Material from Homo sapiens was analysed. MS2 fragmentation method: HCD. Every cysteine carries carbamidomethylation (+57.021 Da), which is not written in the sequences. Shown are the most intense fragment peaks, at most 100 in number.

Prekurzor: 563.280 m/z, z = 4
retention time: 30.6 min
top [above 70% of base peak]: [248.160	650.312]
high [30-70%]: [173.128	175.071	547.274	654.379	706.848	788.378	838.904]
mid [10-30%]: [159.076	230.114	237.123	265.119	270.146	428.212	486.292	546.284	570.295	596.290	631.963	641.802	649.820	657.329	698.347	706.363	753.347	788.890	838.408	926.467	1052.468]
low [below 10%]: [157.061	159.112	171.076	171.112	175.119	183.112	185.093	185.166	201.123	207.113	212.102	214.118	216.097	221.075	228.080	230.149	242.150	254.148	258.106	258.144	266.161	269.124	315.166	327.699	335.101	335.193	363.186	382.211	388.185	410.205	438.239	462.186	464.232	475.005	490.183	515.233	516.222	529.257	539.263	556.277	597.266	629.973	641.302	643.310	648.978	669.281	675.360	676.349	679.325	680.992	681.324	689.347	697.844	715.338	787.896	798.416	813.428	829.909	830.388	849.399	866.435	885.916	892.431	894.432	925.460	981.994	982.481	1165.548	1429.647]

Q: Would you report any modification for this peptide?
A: Yes, it carries deamidation on N18.

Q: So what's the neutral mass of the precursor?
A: From (m/z − 1.00728) × 4 we get 2249.091 Da.

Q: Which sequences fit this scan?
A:
1) SSLGTQTYICNVNHKPSN(+0.98)TK | highly likely, 90%

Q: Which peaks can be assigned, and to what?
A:
| m/z | ion |
|---|---|
| 157.061 | b2-H2O |
| 159.076 | int. GT |
| 171.112 | int. LG |
| 173.128 | int. SL-CO |
| 175.071 | b2 |
| 183.112 | int. SL-H2O |
| 185.093 | int. PS |
| 201.123 | int. SL |
| 212.102 | int. TQ-H2O |
| 214.118 | int. NV |
| 230.114 | int. TQ |
| 230.149 | y2-H2O |
| 237.123 | int. TY-CO |
| 248.160 | y2 |
| 258.144 | int. SLG |
| 265.119 | int. TY |
| 266.161 | int. HK |
| 270.146 | b3-H2O |
| 363.186 | y3 |
| 388.185 | int. GTQT |
| 428.212 | b5-H2O |
| 529.257 | y5-H2O |
| 547.274 | y5 |
| 556.277 | b6-H2O |
| 570.295 | y10^2+ |
| 629.973 | b17^3+ |
| 641.302 | y11-H2O^2+ |
| 641.802 | y11-NH3^2+ |
| 650.312 | y11^2+ |
| 657.329 | b7-H2O |
| 675.360 | y6 |
| 697.844 | y12-H2O^2+ |
| 698.347 | y12-NH3^2+ |
| 706.848 | y12^2+ |
| 788.378 | b14^2+ |
| 829.909 | y14-H2O^2+ |
| 830.388 | y14-NH3^2+ |
| 838.408 | b8 |
| 838.904 | y14^2+ |
| 892.431 | b16-NH3^2+ |
| 894.432 | y15-NH3^2+ |
| 926.467 | y8 |

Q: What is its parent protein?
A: Immunoglobulin gamma-1 heavy chain (P0DOX5), residues 193 to 212 (not unique: other genes encoding it, 1).